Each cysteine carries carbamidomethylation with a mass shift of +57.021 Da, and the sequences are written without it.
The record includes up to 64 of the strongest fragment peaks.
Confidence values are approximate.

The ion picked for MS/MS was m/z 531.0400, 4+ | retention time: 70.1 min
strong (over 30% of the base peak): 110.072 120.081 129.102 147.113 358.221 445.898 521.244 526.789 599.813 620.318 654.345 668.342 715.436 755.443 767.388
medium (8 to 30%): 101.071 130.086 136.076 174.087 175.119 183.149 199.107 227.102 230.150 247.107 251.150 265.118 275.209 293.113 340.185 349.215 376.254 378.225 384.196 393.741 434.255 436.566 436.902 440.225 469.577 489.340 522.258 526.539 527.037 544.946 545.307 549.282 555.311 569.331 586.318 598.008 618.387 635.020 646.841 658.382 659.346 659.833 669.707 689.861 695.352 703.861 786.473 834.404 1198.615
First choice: NSQKIDRLDGAHAPELTKK, firm
Molecular formula: C90H153N29O30 | Monoisotopic mass: 2120.1338 Da | Precursor error: -1.4 ppm | Bond coverage: 11 of 18 | Residues the ladder does not order: S2-Q3, I5-A11
Labelled peaks:
  147.113 y1
  275.209 y2
  376.254 y3
  489.340 y4
  618.387 y5
  715.436 y6
  358.221 y6^2
  786.473 y7
  393.741 y7^2
  555.311 y15^3
  598.008 y16^3
  669.707 y18^3
  1198.615 b11
  599.813 b11^2
  668.342 b12^2
  445.898 b12^3
  703.861 b13^2
  469.577 b13^3
  544.946 b15^3
  129.102 y1-18
  130.086 y1-17
  349.215 y6-18^2
  440.225 b4-18
  659.833 b12-17^2
  695.352 b13-17^2
  174.087 a2
  526.539 parent-18^4
  526.789 parent-17^4
  199.107 internal-PE-28
  227.102 internal-PE
  230.150 internal-TK
  340.185 internal-PEL
  569.331 internal-PELTK
  101.071 imm(Q)
  110.072 imm(H)
  527.037 parent-17^4+i

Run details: Source organism: Homo sapiens. Sample conditions: strain: HCC1937; material: cells; extract: HLA class I bound peptides (immunoprecipitation); method: Q Exactive. Fragmented by HCD.